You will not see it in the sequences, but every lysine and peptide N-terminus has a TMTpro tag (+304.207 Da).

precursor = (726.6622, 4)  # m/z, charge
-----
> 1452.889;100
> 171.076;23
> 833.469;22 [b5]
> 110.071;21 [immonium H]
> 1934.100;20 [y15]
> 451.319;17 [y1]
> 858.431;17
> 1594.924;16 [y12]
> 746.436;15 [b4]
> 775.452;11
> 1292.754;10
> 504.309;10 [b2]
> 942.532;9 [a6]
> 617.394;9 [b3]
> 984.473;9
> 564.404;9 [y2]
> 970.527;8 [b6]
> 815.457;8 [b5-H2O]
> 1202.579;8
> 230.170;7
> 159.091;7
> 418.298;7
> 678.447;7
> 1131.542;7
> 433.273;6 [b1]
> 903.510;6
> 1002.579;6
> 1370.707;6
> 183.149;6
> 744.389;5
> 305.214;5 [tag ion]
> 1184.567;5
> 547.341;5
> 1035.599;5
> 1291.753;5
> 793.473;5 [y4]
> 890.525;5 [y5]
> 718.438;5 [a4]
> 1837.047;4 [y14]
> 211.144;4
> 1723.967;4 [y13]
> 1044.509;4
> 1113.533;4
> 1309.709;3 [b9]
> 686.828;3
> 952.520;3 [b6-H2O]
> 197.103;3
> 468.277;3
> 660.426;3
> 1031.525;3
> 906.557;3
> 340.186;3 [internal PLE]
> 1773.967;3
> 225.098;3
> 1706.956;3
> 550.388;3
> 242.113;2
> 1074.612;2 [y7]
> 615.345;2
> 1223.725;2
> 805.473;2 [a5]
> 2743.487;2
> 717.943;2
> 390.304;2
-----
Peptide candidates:
1. QALESHPLEPGRPLPSPNDLK | near certain
Modified residues: only the fixed ones
Molecular formula: C117[13C]14H213N31[15N]4O38
Monoisotopic mass: 2902.6162 Da
Matched intensity: 40%
Protein: 1-phosphatidylinositol 4,5-bisphosphate phosphodiesterase (Plcb4, Q91UZ1)
Stretches of unproven order: P10-L14, P15-S16, N18-D19

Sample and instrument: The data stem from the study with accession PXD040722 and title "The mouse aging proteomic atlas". Source organism: Mus musculus. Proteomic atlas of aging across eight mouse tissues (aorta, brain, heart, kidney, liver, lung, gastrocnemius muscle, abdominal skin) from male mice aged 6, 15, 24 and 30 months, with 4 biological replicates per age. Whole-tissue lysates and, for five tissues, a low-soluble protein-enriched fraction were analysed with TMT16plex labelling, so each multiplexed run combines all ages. Experimental condition: strain: C57BL/6J; genotype: wild type; mixed in run: ages 6, 15, 24 and 30 months. For digestion, trypsin was used. Mass spectrometer: Orbitrap Fusion Lumos.